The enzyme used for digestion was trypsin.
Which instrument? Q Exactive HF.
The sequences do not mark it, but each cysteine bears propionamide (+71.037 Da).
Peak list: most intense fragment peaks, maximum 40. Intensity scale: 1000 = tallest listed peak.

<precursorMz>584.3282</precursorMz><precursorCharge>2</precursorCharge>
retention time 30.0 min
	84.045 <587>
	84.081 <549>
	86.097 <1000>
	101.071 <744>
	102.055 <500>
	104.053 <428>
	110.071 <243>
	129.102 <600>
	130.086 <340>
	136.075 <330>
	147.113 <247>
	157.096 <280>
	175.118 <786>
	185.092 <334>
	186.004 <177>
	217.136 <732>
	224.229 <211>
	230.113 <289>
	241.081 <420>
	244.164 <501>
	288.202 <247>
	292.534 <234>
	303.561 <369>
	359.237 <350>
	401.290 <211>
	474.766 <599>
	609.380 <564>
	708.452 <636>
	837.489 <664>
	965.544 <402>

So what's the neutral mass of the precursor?
Take the m/z, subtract 1.00728, multiply what remains by 2, and you get 1166.642 Da.

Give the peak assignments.
84.045 -> E-H2O immonium; 86.097 -> L/I immonium; 101.071 -> Q immonium; 102.055 -> E immonium; 110.071 -> H immonium; 175.118 -> y1; 185.092 -> b2-H2O; 230.113 -> internal TQ; 288.202 -> y2; 401.290 -> y3; 474.766 -> y8-NH3²⁺; 609.380 -> y5; 708.452 -> y6; 837.489 -> y7; 965.544 -> y8

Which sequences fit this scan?
TTQEVAHILR - high, 99%

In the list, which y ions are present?
y1, y2, y3, y5, y6, y7 and y8.

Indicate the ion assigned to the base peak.
m/z 86.097 represents L/I immonium, namely the immonium ion of leucine or isoleucine.

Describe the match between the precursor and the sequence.
Compared with the calculated m/z (584.3277), the error amounts to +0.9 ppm.